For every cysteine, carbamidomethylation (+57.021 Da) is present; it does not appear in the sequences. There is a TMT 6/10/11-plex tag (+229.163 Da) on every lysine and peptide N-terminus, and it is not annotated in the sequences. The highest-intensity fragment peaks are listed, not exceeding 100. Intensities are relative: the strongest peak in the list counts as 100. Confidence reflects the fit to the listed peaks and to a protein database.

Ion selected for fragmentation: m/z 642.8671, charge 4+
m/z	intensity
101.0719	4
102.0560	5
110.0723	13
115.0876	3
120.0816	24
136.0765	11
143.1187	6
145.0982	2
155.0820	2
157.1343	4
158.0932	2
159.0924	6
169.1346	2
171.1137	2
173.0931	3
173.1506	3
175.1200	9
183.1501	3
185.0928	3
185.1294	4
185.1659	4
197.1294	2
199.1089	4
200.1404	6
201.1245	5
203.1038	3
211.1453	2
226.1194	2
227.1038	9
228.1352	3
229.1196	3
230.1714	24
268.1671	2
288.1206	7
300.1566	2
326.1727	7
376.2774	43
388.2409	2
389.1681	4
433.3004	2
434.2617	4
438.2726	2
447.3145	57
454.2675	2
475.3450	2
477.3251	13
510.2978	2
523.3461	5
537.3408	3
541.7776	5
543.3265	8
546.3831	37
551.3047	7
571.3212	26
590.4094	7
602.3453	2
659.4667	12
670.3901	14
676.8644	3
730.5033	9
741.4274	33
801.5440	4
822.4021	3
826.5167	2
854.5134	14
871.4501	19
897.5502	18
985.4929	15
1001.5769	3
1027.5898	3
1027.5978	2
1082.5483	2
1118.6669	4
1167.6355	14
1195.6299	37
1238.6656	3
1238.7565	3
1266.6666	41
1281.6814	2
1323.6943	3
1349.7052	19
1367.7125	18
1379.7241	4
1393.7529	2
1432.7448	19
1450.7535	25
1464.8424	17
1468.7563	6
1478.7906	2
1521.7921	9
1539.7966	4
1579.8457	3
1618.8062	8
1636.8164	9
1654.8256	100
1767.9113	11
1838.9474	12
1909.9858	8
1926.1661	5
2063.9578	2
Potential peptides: {"RSEPGDGGPIATTADLAALVAK": "99%"}
PTMs: only the fixed ones
Calculated monoisotopic mass: 2567.4325 Da
Precursor error: +2.7 ppm
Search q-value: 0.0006
Taxon: Cupriavidus necator
Precursor neutral mass: 2567.439 Da
Stretches of unproven order: R1-E3, P4-D6
What each peak is: 102.0560 -> immonium E; 143.1187 -> int VA-28; 145.0982 -> int AT-28; 155.0820 -> int PG; 157.1343 -> int IA-28; 171.1137 -> int VA; 173.0931 -> int AT; 183.1501 -> int PI-28; 185.0928 -> int TT-18; 185.1294 -> int IA; 199.1089 -> int EP-28; 201.1245 -> int DL-28; 203.1038 -> int TT; 211.1453 -> int PI; 227.1038 -> int EP; 229.1196 -> int DL; 230.1714 -> tag ion; 268.1671 -> int GPI; 288.1206 -> int TAD; 300.1566 -> int ADL; 376.2774 -> y1; 389.1681 -> int TTAD; 447.3145 -> y2; 541.7776 -> b9(2+); 546.3831 -> y3; 602.3453 -> b3; 659.4667 -> y4; 730.5033 -> y5; 801.5440 -> y6; 871.4501 -> b6; 985.4929 -> b8; 1082.5483 -> b9; 1167.6355 -> a10; 1195.6299 -> b10; 1238.6656 -> a11; 1266.6666 -> b11; 1349.7052 -> b12-18; 1367.7125 -> b12; 1450.7535 -> b13-18; 1468.7563 -> b13; 1521.7921 -> b14-18; 1539.7966 -> b14; 1636.8164 -> b15-18; 1654.8256 -> b15; 1767.9113 -> b16; 1838.9474 -> b17; 1909.9858 -> b18

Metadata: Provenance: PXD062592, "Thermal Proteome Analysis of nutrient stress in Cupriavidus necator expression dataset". Biological source: Cupriavidus necator H16. Cells lysed in urea or heated over a 30–100 °C gradient then lysed; tryptic digestion, TMT-10plex labelling for thermal profiling; nano-LC C18, 300 min gradient; Q Exactive positive mode, top-12 DDA HCD; MaxQuant search. Recorded for this sample: strain: H16; material: cells. Protease used: trypsin. Instrument | Q Exactive. Note that fragments of known charge are reported as if singly charged.